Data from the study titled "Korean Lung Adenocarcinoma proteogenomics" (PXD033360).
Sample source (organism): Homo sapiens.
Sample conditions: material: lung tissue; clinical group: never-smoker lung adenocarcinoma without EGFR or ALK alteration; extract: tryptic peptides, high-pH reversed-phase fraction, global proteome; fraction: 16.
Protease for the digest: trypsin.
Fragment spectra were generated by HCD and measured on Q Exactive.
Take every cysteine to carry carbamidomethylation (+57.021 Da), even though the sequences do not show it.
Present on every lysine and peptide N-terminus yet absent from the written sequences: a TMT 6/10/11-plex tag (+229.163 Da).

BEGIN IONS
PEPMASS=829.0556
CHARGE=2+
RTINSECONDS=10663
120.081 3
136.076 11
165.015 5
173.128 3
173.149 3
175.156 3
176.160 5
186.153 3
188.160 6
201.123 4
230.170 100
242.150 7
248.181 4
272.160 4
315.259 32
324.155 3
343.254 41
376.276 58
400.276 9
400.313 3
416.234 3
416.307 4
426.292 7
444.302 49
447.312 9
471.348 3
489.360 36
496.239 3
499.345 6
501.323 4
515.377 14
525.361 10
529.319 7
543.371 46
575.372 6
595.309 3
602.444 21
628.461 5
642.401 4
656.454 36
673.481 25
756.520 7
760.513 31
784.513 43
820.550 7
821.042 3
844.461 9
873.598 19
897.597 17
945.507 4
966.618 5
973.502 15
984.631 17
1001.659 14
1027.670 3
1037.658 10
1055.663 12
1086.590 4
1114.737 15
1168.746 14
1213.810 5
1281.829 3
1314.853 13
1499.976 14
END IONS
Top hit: ITVLQLSALLK (prob. 0.99)
Modified residues: only the fixed ones | Elemental formula: C72[13C]8H143N15[15N]2O19 | Mass error: +0.7 ppm | Source protein: E3 ubiquitin-protein ligase UBR4 (UBR4, Q5T4S7) | Organism: Homo sapiens | Measured neutral mass: 1656.097 Da
Fragment annotation: int(TV-28) at 173.128 | int(TV) at 201.123 | whole tag at 230.170 | int(LQ) at 242.150 | int(LSA) at 272.160 | a1 at 315.259 | b1 at 343.254 | y1 at 376.276 | a2 at 416.307 | b2-18 at 426.292 | b2 at 444.302 | y2-18 at 471.348 | y2 at 489.360 | a3 at 515.377 | b3-18 at 525.361 | b3 at 543.371 | y3 at 602.444 | a4 at 628.461 | b4 at 656.454 | y4 at 673.481 | a5 at 756.520 | y5 at 760.513 | b5 at 784.513 | y6 at 873.598 | b6 at 897.597 | b7-18 at 966.618 | b7 at 984.631 | y7 at 1001.659 | a8 at 1027.670 | b8-18 at 1037.658 | b8 at 1055.663 | y8 at 1114.737 | b9 at 1168.746 | y9 at 1213.810 | b10 at 1281.829 | y10 at 1314.853